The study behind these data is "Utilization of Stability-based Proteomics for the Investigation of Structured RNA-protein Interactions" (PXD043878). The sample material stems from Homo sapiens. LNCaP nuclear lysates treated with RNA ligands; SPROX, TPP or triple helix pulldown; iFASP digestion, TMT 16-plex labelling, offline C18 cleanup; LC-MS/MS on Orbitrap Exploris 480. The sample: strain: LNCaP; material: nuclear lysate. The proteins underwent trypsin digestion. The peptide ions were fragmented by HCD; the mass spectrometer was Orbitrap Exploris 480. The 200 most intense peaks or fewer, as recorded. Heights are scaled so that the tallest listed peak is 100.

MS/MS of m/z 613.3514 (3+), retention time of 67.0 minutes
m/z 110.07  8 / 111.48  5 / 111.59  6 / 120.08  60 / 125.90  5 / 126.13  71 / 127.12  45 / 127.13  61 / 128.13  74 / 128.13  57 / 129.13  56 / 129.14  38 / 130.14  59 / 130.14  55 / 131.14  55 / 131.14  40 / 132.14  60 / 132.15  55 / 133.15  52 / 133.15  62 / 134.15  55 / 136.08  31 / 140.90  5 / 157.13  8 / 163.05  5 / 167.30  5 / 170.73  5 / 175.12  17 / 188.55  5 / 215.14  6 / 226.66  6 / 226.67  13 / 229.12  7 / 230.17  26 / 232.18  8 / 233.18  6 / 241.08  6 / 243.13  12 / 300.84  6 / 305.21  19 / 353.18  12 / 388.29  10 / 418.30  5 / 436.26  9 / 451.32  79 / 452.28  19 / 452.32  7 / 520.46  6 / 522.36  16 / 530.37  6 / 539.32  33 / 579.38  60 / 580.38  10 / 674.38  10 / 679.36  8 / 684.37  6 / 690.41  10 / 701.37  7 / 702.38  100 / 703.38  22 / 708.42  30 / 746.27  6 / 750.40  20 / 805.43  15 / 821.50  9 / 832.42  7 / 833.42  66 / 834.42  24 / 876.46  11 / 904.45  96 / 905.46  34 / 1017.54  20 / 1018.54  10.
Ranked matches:
1) (tmtpro)-FSYMAIIEGAK(tmtpro): 99%
Molecular formula: C73[13C]14H138N14[15N]4O22S | Precursor error: +1.0 ppm | Share of listed intensity explained: 87% | Bonds covered: 10 of 10 | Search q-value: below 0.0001 | Source protein: Tyrosine-protein phosphatase non-receptor type 2 (PTPN2, P17706) | Location: 267-277 | Organism: Homo sapiens | Neutral mass: 1837.032 Da | Residues whose order the peaks leave open: none
Assigned peaks: imm(F) = 120.08, reporter ion = 126.13, reporter ion = 127.12, reporter ion = 127.13, reporter ion = 128.13, reporter ion = 128.13, reporter ion = 129.13, reporter ion = 129.14, reporter ion = 130.14, reporter ion = 130.14, reporter ion = 131.14, reporter ion = 131.14, reporter ion = 132.14, reporter ion = 132.15, reporter ion = 133.15, reporter ion = 133.15, reporter ion = 134.15, imm(Y) = 136.08, internal IE-CO = 215.14, internal IE = 243.13, cleaved tag = 305.21, y1+ = 451.32, b1+ = 452.28, y1+ isotope = 452.32, y2+ = 522.36, b2+ = 539.32, y3+ = 579.38, y3+ isotope = 580.38, a3+ = 674.38, b3-H2O+ = 684.37, y4-H2O+ = 690.41, b3+ = 702.38, b3+ isotope = 703.38, y4+ = 708.42, a4+ = 805.43, y5+ = 821.50, b4+ = 833.42, b4+ isotope = 834.42, a5+ = 876.46, b5+ = 904.45, b5+ isotope = 905.46, b6+ = 1017.54, b6+ isotope = 1018.54